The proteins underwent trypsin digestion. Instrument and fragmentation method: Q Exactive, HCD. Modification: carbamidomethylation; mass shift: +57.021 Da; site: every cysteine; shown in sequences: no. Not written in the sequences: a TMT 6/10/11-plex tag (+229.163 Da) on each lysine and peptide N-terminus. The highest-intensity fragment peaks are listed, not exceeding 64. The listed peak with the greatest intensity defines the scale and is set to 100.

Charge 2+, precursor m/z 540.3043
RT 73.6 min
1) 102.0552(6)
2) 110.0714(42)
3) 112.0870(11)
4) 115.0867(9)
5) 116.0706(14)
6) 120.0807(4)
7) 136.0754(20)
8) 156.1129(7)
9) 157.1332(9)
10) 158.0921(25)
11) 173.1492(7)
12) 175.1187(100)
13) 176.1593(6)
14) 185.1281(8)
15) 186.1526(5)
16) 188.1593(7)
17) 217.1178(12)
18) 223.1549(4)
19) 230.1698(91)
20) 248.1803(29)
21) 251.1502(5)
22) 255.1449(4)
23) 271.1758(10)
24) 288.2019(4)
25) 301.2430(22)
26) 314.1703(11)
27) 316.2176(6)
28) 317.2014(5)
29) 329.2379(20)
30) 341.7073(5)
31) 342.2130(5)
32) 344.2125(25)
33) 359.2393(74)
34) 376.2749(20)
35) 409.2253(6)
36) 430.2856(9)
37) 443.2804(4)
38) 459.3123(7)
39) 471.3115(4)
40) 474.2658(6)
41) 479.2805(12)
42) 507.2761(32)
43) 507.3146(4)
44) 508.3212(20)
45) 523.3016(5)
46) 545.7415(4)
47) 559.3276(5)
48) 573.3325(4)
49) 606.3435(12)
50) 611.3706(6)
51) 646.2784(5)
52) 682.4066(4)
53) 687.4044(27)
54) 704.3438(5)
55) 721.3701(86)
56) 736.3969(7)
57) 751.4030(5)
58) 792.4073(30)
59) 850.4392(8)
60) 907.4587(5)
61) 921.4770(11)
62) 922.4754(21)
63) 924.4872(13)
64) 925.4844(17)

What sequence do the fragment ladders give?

The precursor, m/z 540.3043 with charge state 2+, has neutral mass 1078.594 Da.

y fragments, read from the C-terminus, starting with one water and one proton (19.018):
y1 175.1187: +156.1009 = R
y2 288.2019: +113.0832 = L/I
y3 359.2393: +71.0374 = A
y4 474.2658: +115.0265 = D
y5 573.3325: +99.0667 = V
y6 736.3969: +163.0644 = Y
MH+ - last y ion: 343.20 = N with the terminal +229.16

b ions: N-terminus first, starting mass one proton (1.007):
b1 344.2125: +343.2052 = N with the terminal +229.16
b2 507.2761: +163.0636 = Y
b3 606.3435: +99.0674 = V
b4 721.3701: +115.0266 = D
b5 792.4073: +71.0372 = A
From: last b ion; to: whole peptide (MH+ - H2O); difference: 269.18 = a gap that fits L/I + R (order open)

The spectrum matches NYVDALR, whose calculated mass is 1078.597 Da. The masses do not tell L from I, so that choice is not read from the ladders.

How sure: 0.99
Annotated peaks:
| m/z | ion |
|---|---|
| 175.1187 | y1 |
| 230.1698 | whole tag |
| 721.3701 | b4 |
| 359.2393 | y3 |
| 507.2761 | b2 |
| 792.4073 | b5 |
| 158.0921 | y1-NH3 |
| 344.2125 | b1 |
| 136.0754 | imm(Y) |
| 479.2805 | a2 |
| 606.3435 | b3 |
| 112.0870 | imm(R-NH3) |
| 271.1758 | y2-NH3 |
| 157.1332 | internal AL-CO |
| 185.1281 | internal AL |
| 736.3969 | y6 |
| 316.2176 | a1 |
| 474.2658 | y4 |
| 704.3438 | b4-NH3 |
| 342.2130 | y3-NH3 |
| 288.2019 | y2 |
| 573.3325 | y5 |